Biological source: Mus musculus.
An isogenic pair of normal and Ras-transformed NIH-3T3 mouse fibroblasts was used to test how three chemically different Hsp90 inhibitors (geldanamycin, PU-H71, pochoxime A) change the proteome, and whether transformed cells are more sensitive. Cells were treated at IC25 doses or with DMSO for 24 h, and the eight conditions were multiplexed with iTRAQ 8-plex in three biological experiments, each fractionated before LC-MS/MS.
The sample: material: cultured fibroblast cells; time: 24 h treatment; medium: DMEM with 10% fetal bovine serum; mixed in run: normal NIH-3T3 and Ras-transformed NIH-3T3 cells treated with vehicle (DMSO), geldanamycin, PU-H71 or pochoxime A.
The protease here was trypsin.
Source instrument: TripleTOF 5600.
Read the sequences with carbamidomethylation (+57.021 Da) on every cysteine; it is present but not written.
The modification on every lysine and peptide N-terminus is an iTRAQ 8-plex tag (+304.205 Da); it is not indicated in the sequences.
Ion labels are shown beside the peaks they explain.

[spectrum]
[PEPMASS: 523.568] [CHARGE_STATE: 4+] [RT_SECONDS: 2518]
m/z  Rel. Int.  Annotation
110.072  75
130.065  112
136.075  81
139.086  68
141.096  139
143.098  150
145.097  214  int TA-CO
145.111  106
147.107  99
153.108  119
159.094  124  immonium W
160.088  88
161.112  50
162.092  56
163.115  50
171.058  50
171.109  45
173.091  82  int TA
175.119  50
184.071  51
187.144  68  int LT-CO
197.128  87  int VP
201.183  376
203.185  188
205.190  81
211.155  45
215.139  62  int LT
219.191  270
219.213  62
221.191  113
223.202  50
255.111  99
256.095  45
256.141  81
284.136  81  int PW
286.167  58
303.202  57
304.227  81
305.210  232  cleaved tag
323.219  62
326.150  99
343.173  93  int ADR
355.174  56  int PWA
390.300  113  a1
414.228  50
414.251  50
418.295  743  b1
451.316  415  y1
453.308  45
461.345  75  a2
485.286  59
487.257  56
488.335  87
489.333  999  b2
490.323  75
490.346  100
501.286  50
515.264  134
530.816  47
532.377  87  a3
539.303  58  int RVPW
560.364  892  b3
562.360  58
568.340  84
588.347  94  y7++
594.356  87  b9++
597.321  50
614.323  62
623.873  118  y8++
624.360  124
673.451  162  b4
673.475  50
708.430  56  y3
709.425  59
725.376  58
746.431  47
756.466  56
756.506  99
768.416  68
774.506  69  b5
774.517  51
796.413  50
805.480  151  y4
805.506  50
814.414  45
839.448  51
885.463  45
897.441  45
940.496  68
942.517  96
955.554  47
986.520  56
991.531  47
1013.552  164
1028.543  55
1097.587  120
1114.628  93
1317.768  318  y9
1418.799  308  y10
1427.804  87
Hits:
  LAALTAADRVPWAK [almost certain, 99%]
Modified residues: only the fixed ones; Molecular formula: C82[13C]14H159N25[15N]2O24; Share of listed intensity explained: 50%